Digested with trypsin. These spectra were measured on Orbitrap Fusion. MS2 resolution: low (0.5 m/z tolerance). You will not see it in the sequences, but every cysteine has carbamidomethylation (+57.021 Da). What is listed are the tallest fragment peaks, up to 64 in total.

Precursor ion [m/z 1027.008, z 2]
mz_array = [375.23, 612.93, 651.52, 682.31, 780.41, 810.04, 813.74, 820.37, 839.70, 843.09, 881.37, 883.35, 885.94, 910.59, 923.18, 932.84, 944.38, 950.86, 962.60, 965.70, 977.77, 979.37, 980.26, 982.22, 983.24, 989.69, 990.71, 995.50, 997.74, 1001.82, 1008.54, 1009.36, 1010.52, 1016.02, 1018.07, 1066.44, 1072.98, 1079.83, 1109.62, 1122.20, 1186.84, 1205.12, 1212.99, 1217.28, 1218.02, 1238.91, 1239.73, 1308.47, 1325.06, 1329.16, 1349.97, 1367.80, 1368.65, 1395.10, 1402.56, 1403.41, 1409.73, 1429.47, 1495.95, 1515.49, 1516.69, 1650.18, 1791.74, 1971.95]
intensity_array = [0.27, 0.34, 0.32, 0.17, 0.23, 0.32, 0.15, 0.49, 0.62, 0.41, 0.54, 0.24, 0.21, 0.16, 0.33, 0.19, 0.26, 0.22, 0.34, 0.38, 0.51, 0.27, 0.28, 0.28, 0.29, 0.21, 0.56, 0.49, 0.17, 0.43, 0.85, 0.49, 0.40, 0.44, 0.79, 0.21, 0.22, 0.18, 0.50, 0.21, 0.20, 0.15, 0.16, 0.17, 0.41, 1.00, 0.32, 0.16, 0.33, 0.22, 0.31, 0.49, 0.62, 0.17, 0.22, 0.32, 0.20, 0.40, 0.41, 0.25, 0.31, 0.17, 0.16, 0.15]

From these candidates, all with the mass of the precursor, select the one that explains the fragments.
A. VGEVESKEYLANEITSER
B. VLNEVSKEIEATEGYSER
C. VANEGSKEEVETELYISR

(C)

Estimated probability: 99%
Peak annotations: 375.23 -> y3, 651.52 -> y5, 780.41 -> y6, 820.37 -> y14^2, 881.37 -> y7, 944.38 -> b9, 977.77 -> y17^2, 1018.07 -> p-H2O^2, 1109.62 -> y9, 1238.91 -> y10, 1239.73 -> y10 isotope, 1367.80 -> y11, 1402.56 -> b13, 1495.95 -> y12, 1791.74 -> b16